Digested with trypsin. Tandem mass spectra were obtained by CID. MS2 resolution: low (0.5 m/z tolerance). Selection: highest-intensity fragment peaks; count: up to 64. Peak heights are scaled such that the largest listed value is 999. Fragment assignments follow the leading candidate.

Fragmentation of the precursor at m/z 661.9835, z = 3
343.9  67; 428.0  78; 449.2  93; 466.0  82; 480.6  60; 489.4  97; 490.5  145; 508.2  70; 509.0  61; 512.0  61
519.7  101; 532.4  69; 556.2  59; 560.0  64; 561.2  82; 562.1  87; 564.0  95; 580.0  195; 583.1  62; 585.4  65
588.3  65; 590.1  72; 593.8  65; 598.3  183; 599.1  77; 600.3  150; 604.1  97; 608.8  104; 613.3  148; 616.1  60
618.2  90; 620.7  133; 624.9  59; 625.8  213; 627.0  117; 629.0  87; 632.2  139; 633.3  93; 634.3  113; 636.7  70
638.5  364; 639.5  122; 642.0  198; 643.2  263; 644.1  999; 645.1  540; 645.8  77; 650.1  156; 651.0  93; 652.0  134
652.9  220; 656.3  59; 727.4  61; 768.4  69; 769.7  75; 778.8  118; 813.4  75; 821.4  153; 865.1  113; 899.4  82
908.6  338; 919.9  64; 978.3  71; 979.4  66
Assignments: 428.0 is b(5); 449.2 is y(4); 625.8 is b(13)²⁺; 638.5 is y(19)³⁺; 643.2 is b(7); 768.4 is b(16)²⁺; 778.8 is y(15)²⁺; 813.4 is b(9); 821.4 is y(8); 865.1 is y(17)²⁺; 908.6 is y(18)²⁺
Suggested sequence: APSGDNTVANVHSGIDSTNK
Certainty: 0.99
Calculated monoisotopic mass: 1982.9294 Da; Explained intensity: 23%; Bonds covered: 9 of 19; Observed mass: 1982.929 Da